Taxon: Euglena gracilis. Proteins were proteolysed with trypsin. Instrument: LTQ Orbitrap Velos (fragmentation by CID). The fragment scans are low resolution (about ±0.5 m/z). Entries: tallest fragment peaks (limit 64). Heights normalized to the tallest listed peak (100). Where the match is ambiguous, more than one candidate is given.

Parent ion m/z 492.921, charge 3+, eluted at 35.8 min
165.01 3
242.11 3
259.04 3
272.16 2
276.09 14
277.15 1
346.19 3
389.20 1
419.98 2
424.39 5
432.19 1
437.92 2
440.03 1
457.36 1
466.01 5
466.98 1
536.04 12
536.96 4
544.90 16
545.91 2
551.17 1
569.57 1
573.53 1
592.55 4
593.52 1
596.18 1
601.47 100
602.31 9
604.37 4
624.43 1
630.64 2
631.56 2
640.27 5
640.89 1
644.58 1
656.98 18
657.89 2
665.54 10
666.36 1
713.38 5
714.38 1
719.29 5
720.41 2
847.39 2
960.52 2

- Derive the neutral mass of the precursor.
  With 1.00728 as the proton mass, (m/z − 1.00728) × 3 = 1475.741 Da.

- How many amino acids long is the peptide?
  12 residues long.

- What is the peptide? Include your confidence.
  FQIQLKDEEGNR (99%)

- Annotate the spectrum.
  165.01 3 ?
242.11 3 ?
259.04 3 ?
272.16 2 ?
276.09 14 b2
277.15 1 ?
346.19 3 y3
389.20 1 ?
419.98 2 ?
424.39 5 y7^2+
432.19 1 ?
437.92 2 ?
440.03 1 ?
457.36 1 ?
466.01 5 ?
466.98 1 ?
536.04 12 y9-18^2+
536.96 4 ?
544.90 16 y9^2+
545.91 2 ?
551.17 1 ?
569.57 1 ?
573.53 1 ?
592.55 4 y10-18^2+
593.52 1 ?
596.18 1 ?
601.47 100 y10^2+
602.31 9 ?
604.37 4 y5
624.43 1 ?
630.64 2 ?
631.56 2 ?
640.27 5 ?
640.89 1 ?
644.58 1 ?
656.98 18 ?
657.89 2 ?
665.54 10 y11^2+
666.36 1 ?
713.38 5 ?
714.38 1 ?
719.29 5 y6
720.41 2 y6 M+1
847.39 2 y7
960.52 2 y8

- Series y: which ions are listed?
  y3, y5, y6, y7, y8, y9, y10 and y11.